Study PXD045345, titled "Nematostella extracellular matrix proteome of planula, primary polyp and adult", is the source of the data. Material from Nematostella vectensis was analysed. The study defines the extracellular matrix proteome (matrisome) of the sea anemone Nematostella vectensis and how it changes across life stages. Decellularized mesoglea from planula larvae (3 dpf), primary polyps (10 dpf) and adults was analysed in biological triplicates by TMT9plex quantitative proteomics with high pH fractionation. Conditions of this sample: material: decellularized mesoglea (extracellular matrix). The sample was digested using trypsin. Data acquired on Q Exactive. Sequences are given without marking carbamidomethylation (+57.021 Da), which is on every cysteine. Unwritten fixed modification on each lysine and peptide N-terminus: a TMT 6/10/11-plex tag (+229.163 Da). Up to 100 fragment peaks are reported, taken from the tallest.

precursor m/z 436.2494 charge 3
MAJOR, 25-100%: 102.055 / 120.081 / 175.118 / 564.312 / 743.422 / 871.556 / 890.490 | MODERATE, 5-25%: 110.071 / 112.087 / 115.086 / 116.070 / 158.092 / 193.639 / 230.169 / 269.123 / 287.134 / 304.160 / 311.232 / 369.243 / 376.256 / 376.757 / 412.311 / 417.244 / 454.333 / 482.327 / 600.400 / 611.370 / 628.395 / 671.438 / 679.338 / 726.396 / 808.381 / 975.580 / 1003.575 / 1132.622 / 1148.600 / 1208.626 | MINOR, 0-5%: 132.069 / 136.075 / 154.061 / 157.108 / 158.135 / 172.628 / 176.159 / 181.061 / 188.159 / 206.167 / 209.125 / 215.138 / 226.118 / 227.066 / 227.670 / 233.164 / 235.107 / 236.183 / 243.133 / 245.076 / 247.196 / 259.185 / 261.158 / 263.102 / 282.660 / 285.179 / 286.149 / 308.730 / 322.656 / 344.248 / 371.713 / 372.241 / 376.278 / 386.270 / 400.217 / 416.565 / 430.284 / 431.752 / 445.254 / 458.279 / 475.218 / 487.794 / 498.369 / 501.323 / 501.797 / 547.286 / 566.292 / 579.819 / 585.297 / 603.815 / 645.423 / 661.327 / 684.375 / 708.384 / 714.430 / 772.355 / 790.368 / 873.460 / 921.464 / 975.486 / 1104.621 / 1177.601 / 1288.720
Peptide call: RIEDFLER
Reliability: near certain
PTMs: only the fixed ones
From protein: Small ribosomal subunit protein uS4 (NEMVEDRAFT_v1g237468, A7SS49)
Protein positions: 98-105
Peptide ends: one end was not made by the enzyme
Assignments: 102.055 [imm. E]; 112.087 [imm. R-NH3]; 120.081 [imm. F]; 157.108 [y1-H2O+]; 158.092 [y1-NH3+]; 175.118 [y1+]; 193.639 [b1++]; 209.125 [y3++]; 215.138 [int. IE-CO]; 227.066 [int. ED-H2O]; 230.169 [whole tag]; 233.164 [int. FL-CO]; 235.107 [int. DF-CO]; 243.133 [int. IE]; 245.076 [int. ED]; 261.158 [int. FL]; 263.102 [int. DF]; 282.660 [y4++]; 286.149 [y2-H2O+]; 287.134 [y2-NH3+]; 304.160 [y2+]; 386.270 [b1+]; 400.217 [y3-NH3+]; 417.244 [y3+]; 482.327 [b2-NH3+]; 547.286 [y4-NH3+]; 564.312 [y4+]; 600.400 [a3+]; 611.370 [b3-NH3+]; 628.395 [b3+]; 661.327 [y5-H2O+]; 679.338 [y5+]; 726.396 [b4-NH3+]; 743.422 [b4+]; 790.368 [y6-H2O+]; 808.381 [y6+]; 873.460 [b5-NH3+]; 890.490 [b5+]; 921.464 [y7+]; 975.580 [a6+]; 1003.575 [b6+]; 1104.621 [a7+]; 1132.622 [b7+]